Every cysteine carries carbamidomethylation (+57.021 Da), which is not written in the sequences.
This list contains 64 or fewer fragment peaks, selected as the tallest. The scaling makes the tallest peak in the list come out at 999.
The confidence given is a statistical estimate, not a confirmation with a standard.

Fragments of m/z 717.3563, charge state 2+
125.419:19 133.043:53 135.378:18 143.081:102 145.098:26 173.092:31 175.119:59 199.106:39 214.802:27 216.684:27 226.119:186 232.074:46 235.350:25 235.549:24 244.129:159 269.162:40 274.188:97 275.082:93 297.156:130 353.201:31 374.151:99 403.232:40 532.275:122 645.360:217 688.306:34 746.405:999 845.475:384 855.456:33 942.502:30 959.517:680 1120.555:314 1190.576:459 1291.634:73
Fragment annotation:
ion	m/z
y1	175.119
y2	274.188
y3	403.232
y4	532.275
y5	645.360
y6	746.405
y7	845.475
y8	959.517
y10	1190.576
y11	1291.634
b2	143.081
b3	244.129
b7	688.306
y8-NH3	942.502
b3-H2O	226.119
b4-H2O	297.156
internal-AT-CO	145.098
internal-AT	173.092
internal-AC	232.074
internal-CN	275.082
internal-CNV	374.151
imm C(cam)	133.043
Suggested sequence: AATACNVTLEEVR (99%)
Mods: only the fixed ones
Cleavages seen: 10 of 12
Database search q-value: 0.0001
From protein: Short-chain specific acyl-CoA dehydrogenase, mitochondrial (LOC113494744, A0A7E5VL30)

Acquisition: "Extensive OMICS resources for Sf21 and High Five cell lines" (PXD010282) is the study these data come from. The study covers Spodoptera frugiperda and Trichoplusia ni. Conditions of this sample: strain: High Five; material: cells; extract: tryptic peptides, high pH reversed-phase prefractionated; method: MaxQuant Andromeda peak list, HCD FTMS. Digestion protease: trypsin. Fragment m/z values are singly charged equivalents where a charge could be assigned, and as recorded otherwise.